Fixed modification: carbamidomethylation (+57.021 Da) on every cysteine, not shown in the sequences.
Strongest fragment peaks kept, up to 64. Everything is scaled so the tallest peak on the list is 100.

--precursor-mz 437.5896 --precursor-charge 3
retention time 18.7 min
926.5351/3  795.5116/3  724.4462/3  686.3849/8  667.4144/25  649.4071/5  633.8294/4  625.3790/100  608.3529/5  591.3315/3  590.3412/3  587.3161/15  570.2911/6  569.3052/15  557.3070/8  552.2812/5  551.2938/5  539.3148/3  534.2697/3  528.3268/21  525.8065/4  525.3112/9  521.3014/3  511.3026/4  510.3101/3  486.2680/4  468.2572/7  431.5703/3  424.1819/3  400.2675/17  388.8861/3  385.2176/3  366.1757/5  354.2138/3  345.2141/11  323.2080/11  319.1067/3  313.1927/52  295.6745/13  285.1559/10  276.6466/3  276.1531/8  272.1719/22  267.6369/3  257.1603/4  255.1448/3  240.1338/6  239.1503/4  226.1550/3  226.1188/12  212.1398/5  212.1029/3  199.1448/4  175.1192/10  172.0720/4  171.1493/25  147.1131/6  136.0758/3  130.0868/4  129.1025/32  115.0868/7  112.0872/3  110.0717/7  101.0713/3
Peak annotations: 101.0713 Imm-Q; 112.0872 Imm-R-NH3; 175.1192 y1; 226.1188 int PQ; 226.1550 int KP; 239.1503 b2-H2O; 240.1338 b2-NH3; 255.1448 y2-NH3; 257.1603 b2; 272.1719 y2; 285.1559 b5-H2O++; 313.1927 y5++; 354.2138 y6-NH3++; 385.2176 b3; 400.2675 y3; 468.2572 b4-H2O; 486.2680 b4; 511.3026 y4-NH3; 528.3268 y4; 569.3052 b5-H2O; 570.2911 b5-NH3; 587.3161 b5; 608.3529 y5-NH3; 625.3790 y5; 686.3849 b6; 724.4462 y6; 926.5351 y8
First choice: KQQTTVPQKPR
Assignment confidence: confident
Modifications: none | Chemical formula: C56H99N19O17 | Precursor mass error: +0.3 ppm | Explained intensity: 58% | Backbone bonds with an ion: 9 of 10 | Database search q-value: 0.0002 | Protein match: Polymerase delta-interacting protein 3 (POLDIP3, Q9BY77) | Position in protein: 102-112 | Order taken from the database: K1-Q2

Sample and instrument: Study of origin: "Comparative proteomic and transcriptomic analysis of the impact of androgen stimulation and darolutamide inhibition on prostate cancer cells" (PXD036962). The sample was taken from Homo sapiens. Conditions of this sample: strain: VCaP; material: prostate cancer cell line. Proteins were cut into peptides with trypsin. Mass spectrometer Q Exactive Plus, fragmentation HCD.